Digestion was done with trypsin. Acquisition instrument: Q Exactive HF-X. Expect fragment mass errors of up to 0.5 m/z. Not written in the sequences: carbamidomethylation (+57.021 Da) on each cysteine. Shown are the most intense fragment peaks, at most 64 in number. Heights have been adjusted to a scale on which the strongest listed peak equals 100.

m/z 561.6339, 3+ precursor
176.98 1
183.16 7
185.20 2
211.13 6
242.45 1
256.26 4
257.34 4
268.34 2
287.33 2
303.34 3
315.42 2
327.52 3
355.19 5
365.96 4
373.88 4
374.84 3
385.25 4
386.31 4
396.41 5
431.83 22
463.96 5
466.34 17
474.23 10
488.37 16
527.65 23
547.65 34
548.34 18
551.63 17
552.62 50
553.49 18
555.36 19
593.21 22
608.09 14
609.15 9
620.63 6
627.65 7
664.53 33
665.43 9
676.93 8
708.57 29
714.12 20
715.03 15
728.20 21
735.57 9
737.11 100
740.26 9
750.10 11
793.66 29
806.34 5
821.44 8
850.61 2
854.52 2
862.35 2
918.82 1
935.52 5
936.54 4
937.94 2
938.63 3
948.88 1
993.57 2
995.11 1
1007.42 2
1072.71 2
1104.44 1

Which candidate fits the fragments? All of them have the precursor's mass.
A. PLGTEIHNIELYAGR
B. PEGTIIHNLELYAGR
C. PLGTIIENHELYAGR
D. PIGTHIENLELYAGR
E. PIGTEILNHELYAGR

A, namely PLGTEIHNIELYAGR. A count of matched b and y ions gives 18 for A, 16 for B, 11 for C, 16 for D and 13 for E.

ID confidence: near certain, 99%
Ion assignments: y3+ at 303.34, y4+ at 466.34, y7+ at 821.44, y8+ at 935.52, y9+ at 1072.71, y13++ at 737.11, y14++ at 793.66, b2+ at 211.13, b8++ at 431.83, b9++ at 488.37, b10++ at 552.62, a2+ at 183.16, y10++ or b6-H2O+ at 593.21, y12++ or y6+ at 708.57, y8+ M+1 at 936.54